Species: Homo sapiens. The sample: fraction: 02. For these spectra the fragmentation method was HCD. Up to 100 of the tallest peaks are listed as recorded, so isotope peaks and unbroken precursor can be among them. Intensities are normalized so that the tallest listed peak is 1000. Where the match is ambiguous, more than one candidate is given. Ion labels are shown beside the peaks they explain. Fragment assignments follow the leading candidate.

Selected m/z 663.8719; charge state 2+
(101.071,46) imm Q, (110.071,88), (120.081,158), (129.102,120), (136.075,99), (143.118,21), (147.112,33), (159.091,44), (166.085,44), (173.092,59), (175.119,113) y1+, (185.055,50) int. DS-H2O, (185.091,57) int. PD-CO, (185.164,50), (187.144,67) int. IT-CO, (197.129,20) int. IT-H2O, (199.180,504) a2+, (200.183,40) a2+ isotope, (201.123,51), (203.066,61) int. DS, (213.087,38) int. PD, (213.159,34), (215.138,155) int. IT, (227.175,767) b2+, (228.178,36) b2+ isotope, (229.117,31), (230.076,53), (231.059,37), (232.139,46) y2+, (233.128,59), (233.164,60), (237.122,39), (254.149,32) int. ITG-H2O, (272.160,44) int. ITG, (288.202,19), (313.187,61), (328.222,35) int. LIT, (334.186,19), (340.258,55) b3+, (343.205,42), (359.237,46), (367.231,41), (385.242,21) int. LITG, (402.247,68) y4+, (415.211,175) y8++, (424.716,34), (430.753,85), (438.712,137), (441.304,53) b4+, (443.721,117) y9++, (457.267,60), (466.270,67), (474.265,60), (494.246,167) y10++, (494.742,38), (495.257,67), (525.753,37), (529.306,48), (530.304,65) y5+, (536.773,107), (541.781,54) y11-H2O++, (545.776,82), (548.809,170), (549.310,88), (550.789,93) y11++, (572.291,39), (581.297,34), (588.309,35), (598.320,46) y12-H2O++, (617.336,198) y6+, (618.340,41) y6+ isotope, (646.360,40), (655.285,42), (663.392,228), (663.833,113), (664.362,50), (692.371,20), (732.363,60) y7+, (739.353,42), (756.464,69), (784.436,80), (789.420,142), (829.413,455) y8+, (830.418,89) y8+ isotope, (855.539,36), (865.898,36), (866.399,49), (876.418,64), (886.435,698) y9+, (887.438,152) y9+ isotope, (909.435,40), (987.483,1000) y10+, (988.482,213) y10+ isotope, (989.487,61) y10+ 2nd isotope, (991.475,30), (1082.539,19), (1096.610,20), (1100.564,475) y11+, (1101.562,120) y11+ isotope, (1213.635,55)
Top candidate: ILITGPDSQGLGR, probability 99%
Molecular formula: C57H99N17O19; Precursor mass error: -0.8 ppm; Intensity explained: 64%; Source protein: Serine/threonine-protein kinase/endoribonuclease IRE2 (ERN2, Q76MJ5); Protein positions: 643-655; Organism: Homo sapiens